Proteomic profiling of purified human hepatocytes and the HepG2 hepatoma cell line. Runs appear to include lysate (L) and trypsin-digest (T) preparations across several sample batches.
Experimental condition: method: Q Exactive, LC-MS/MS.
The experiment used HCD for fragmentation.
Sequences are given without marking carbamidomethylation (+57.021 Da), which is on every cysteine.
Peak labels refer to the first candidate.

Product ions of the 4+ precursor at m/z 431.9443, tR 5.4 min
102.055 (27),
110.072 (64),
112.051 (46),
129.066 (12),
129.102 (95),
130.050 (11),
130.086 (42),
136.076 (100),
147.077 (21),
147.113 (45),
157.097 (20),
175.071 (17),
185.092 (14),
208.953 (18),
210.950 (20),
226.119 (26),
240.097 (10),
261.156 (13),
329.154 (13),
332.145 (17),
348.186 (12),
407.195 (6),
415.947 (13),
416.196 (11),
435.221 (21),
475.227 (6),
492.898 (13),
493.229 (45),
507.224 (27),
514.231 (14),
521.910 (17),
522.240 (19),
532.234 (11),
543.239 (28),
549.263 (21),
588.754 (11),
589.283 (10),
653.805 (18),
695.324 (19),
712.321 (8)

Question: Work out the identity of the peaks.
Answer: 147.11 is y1 +K, 261.16 is y2 +N, 348.19 is y3 +S, 435.22 is y4 +S, 549.26 is y5 +N, 712.32 is y6 +Y, 589.28 is y10++, 653.81 is y11++ +E, 514.23 is y13+++ +SM(+15.99), 543.24 is y14+++ +S, 185.09 is b2 +PS, 507.22 is b9++, 588.75 is b10++ +Y, 129.10 is y1-H2O, 130.09 is y1-NH3, 532.23 is y5-NH3, 416.20 is y7-H2O++, 157.10 is a2, 415.95 is precursor-CH4SO++++, 147.08 is internal SS-CO, 175.07 is internal SS, 102.06 is imm(E), 110.07 is imm(H), 136.08 is imm(Y)

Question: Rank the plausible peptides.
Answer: PSSM(+15.99)ETRAHYNSSNK (strong)

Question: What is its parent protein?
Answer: Glutaryl-CoA dehydrogenase, mitochondrial (GCDH, Q92947), residues 188 to 202.

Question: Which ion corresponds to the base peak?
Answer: At m/z 136.076 the ion is imm(Y), which denotes the immonium ion of tyrosine.

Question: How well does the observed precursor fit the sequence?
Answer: From the calculated m/z, 431.9469, an error of -6.0 ppm follows.

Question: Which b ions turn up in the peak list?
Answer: b2, b9 and b10.